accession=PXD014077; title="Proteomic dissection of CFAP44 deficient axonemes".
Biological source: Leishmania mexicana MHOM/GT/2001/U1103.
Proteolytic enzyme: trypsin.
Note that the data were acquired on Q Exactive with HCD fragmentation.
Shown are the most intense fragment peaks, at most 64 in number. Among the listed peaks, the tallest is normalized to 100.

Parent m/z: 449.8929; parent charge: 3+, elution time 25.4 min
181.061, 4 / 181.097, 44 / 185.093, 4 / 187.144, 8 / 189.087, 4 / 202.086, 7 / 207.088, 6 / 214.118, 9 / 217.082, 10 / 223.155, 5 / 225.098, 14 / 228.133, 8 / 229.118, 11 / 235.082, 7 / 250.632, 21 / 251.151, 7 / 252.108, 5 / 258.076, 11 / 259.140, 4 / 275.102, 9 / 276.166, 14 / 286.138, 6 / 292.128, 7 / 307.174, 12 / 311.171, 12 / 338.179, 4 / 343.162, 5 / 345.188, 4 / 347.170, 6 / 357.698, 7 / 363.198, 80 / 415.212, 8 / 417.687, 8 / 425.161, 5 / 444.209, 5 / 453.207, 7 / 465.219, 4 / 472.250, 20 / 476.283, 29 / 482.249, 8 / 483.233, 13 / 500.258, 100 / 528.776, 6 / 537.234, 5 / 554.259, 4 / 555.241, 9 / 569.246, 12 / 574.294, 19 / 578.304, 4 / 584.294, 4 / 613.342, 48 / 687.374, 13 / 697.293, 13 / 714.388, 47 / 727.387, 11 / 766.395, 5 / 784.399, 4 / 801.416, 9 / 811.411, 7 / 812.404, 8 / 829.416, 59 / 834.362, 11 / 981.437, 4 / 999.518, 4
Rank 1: YQGGLDTLHSTR (confident, 99%)
PTMs: none | Chemical formula: C57H90N18O20 | Precursor error: -0.7 ppm | Intensity explained: 62% | Protein: Dynein heavy chain (LMXM_26_1020, E9AY81)
Fragment matches:
y2 276.17
y3 363.20
y4 500.26
y4++ 250.63
y5 613.34
y5++ 307.17
y6 714.39
y6++ 357.70
y7 829.42
y7++ 415.21
y9 999.52
y10++ 528.78
b2 292.13
y2-NH3 259.14
y3-H2O 345.19
y4-H2O 482.25
y4-NH3 483.23
y7-H2O 811.41
y11-NH3++ 584.29
b2-NH3 275.10
internal-ST 189.09
internal-HS-H2O 207.09
internal-DT 217.08
internal-LH-CO 223.16
internal-HS 225.10
internal-GGL 228.13
internal-LD 229.12
internal-LH 251.15
internal-GLD 286.14
internal-LHS 338.18
internal-GGLD 343.16